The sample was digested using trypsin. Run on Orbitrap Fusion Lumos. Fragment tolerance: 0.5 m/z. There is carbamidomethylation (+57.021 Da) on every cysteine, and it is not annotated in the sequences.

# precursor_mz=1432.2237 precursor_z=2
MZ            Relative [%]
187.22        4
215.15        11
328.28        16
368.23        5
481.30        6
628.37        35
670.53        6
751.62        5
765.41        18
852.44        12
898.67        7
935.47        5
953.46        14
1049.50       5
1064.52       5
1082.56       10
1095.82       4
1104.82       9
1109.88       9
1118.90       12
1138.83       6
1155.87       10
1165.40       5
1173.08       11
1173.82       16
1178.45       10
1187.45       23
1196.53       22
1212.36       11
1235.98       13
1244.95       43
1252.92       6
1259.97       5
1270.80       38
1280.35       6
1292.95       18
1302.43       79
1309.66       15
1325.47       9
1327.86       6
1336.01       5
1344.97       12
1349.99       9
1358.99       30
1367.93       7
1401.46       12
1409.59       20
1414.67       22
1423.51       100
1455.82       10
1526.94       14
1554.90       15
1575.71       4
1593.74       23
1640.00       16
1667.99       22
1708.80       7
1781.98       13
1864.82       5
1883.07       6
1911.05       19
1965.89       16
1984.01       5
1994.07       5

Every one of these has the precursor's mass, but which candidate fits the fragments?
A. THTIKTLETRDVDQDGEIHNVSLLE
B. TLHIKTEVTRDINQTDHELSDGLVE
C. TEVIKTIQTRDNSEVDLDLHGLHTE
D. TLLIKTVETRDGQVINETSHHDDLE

Choice D (TLLIKTVETRDGQVINETSHHDDLE).

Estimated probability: 99%
What each peak is:
187.22,a2
215.15,b2
328.28,b3
628.37,y5
670.53,b6
751.62,b7-H2O
765.41,y6
852.44,y7
898.67,b8
935.47,y8-H2O
953.46,y8
1064.52,y9-H2O
1082.56,y9
1118.90,b20^2
1138.83,b10-NH3
1155.87,b10
1178.45,y10-H2O or b21-H2O^2
1187.45,b21^2
1196.53,y10
1212.36,y21^2
1244.95,b22^2
1252.92,b11-H2O
1270.80,b11
1302.43,b23^2
1309.66,y11
1325.47,y23^2
1327.86,b12
1358.99,b24^2
1423.51,precursor-H2O^2
1455.82,b13
1526.94,a14
1554.90,b14
1575.71,y14-H2O
1593.74,y14
1640.00,a15
1667.99,b15
1708.80,y15
1781.98,b16
1864.82,y16
1883.07,a17
1911.05,b17
1965.89,y17
1994.07,b18-H2O